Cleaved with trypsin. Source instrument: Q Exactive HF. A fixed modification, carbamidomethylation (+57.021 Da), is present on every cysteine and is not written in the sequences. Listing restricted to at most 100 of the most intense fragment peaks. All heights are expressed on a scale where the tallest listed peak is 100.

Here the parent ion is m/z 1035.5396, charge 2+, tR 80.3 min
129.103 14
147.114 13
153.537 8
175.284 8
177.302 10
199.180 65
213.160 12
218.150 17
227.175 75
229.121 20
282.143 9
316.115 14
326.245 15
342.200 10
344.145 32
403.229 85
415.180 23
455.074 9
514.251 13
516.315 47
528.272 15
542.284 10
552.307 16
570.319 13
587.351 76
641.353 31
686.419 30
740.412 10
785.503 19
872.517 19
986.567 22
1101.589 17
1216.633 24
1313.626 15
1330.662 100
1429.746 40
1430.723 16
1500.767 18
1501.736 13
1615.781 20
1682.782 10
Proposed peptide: unassigned
Measured neutral mass: 2069.065 Da